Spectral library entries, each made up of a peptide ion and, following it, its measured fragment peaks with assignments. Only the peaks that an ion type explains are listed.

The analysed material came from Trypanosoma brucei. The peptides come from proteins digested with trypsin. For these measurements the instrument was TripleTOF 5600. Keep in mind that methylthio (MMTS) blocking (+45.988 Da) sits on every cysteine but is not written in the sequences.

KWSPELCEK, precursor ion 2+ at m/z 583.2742
[1037.45]=1.000 (y8)
[1019.42]=0.134 (b8)
[890.39]=0.117 (b7)
[851.36]=0.731 (y7)
[833.36]=0.074 (y7-H2O)
[764.33]=0.386 (y6)
[741.39]=0.049 (b6)
[574.76]=0.299 (precursor-NH3++)
[574.27]=0.242 (precursor-H2O++)
[538.23]=0.188 (y4)
[425.15]=0.133 (y3)
[402.21]=0.079 (b3)
[340.19]=0.054 (PEL internal)
[315.18]=0.118 (b2)
[298.15]=0.157 (b2-NH3)
[276.15]=0.060 (y2)
[258.14]=0.080 (y2-H2O)
[147.11]=0.107 (y1)
[129.10]=0.397 (y1-H2O)
Assignment confidence: 99%

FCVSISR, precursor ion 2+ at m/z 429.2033
[710.33]=0.460 (y6)
[561.34]=1.000 (y5)
[543.33]=0.027 (y5-H2O)
[483.17]=0.016 (b4)
[465.17]=0.010 (b4-H2O)
[462.27]=0.560 (y4)
[396.14]=0.054 (b3)
[375.24]=0.088 (y3)
[297.07]=0.368 (b2)
[281.17]=0.022 (y5++)
[269.08]=0.417 (a2)
[262.15]=0.040 (y2)
[249.07]=0.016 (CV internal)
[245.12]=0.030 (y2-NH3)
[175.12]=0.020 (y1)
[120.08]=0.161 (imm(F))
Assignment confidence: 99%

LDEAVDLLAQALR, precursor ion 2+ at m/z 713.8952
[1426.79]=0.123 (precursor)
[1313.70]=0.055 (y12)
[1252.67]=0.019 (b12)
[1198.67]=0.098 (y11)
[1180.66]=0.019 (y11-H2O)
[1139.59]=0.040 (b11)
[1121.57]=0.018 (b11-H2O)
[1069.63]=0.224 (y10)
[1068.55]=0.032 (b10)
[998.59]=0.460 (y9)
[981.57]=0.011 (y9-NH3)
[940.49]=0.069 (b9)
[899.53]=1.000 (y8)
[882.50]=0.019 (y8-NH3)
[869.46]=0.079 (b8)
[851.45]=0.017 (b8-H2O)
[784.50]=0.255 (y7)
[756.38]=0.114 (b7)
[738.36]=0.022 (b7-H2O)
[728.38]=0.020 (a7)
[671.42]=0.417 (y6)
[654.39]=0.015 (y6-NH3)
[643.29]=0.091 (b6)
[625.28]=0.027 (b6-H2O)
[615.30]=0.010 (a6)
[599.84]=0.012 (y11++)
[558.33]=0.503 (y5)
[541.30]=0.022 (y5-NH3)
[528.26]=0.113 (b5)
[510.25]=0.038 (b5-H2O)
[500.27]=0.068 (a5)
[487.30]=0.170 (y4)
[470.27]=0.018 (y4-NH3)
[429.20]=0.199 (b4)
[415.18]=0.084 (DEAV internal)
[413.24]=0.019 (DLLA internal)
[411.19]=0.040 (b4-H2O)
[401.20]=0.017 (a4)
[399.22]=0.021 (AVDL internal)
[359.24]=0.090 (y3)
[358.16]=0.135 (b3)
[340.15]=0.010 (b3-H2O)
[328.19]=0.020 (VDL internal)
[316.11]=0.125 (DEA internal)
[300.15]=0.024 (EAV internal)
[288.20]=0.071 (y2)
[286.14]=0.014 (AVD internal)
[282.14]=0.021 (EAV-H2O internal)
[245.08]=0.057 (DE internal)
[229.12]=0.164 (b2)
[201.12]=0.046 (a2)
[201.09]=0.024 (EA internal)
[175.12]=0.046 (y1)
Assignment confidence: 99%

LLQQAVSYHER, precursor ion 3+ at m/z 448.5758
[1230.62]=0.390 (y10)
[1117.53]=0.083 (y9)
[1099.52]=0.130 (y9-H2O)
[989.47]=0.158 (y8)
[972.45]=0.114 (y8-NH3)
[861.42]=0.352 (y7)
[790.38]=0.210 (y6)
[691.31]=0.847 (y5)
[559.27]=1.000 (y9++)
[554.33]=0.084 (b5)
[550.76]=0.922 (y9-NH3++)
[550.27]=0.605 (y9-H2O++)
[486.24]=0.130 (y8-H2O++)
[441.22]=0.133 (y3)
[355.23]=0.075 (b3)
[304.16]=0.158 (y2)
[227.17]=0.411 (b2)
[199.18]=0.384 (a2)
Assignment confidence: 99%